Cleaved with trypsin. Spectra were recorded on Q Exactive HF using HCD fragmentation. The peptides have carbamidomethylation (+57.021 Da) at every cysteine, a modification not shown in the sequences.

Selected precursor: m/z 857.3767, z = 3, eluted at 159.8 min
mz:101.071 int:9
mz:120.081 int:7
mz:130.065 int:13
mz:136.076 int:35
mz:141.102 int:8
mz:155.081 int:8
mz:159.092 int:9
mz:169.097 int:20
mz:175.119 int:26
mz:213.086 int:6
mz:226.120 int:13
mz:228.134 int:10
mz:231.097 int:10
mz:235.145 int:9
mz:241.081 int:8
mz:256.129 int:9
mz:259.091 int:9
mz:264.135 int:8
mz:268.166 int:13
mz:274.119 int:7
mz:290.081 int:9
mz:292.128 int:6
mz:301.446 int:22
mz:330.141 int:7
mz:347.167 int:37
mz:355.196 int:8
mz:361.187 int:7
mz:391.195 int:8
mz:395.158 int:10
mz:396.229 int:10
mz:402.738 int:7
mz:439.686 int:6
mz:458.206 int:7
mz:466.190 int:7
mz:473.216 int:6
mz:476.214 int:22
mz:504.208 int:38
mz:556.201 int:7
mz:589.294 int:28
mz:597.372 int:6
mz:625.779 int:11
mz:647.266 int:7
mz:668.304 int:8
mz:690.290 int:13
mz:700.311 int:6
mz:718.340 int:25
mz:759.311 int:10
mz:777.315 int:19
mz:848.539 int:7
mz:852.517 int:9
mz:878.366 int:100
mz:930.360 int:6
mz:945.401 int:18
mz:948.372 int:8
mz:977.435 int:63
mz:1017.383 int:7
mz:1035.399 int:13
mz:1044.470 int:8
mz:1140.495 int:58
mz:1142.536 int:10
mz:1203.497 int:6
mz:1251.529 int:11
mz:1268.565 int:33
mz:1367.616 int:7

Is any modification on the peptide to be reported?
No reportable modification.

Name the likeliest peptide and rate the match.
  EEPGAYDWSPAVQYVCELEGDR (99%)

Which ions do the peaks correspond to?
- y1, 175.119
- y3, 347.167
- y4, 476.214
- y5, 589.294
- y6, 718.340
- y7, 878.366
- y7(2+), 439.686
- y8, 977.435
- y9, 1140.495
- y10, 1268.565
- y11, 1367.616
- b2, 259.091
- b6, 647.266
- b8, 948.372
- b9, 1035.399
- b11, 1203.497
- y3-17, 330.141
- y4-18, 458.206
- y10-17, 1251.529
- y10-18(2+), 625.779
- b2-18, 241.081
- b4-18, 395.158
- b5-18, 466.190
- b8-18, 930.360
- b9-18, 1017.383
- a2, 231.097
- int PA-28, 141.102
- int PG, 155.081
- int PA, 169.097
- int PGA, 226.120
- int VQ, 228.134
- int SPA, 256.129
- int QY-28, 264.135
- int PAV, 268.166
- int WS, 274.119
- int CE, 290.081
- int QY, 292.128
- int SPAV, 355.196
- int VQY, 391.195
- int PGAYD, 504.208
- int PGAYDW, 690.290
- immonium Q, 101.071
- immonium Y, 136.076
- immonium W, 159.092

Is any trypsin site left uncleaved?
There are none.

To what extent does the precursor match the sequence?
The expected m/z is 857.3762, making the error +0.6 ppm.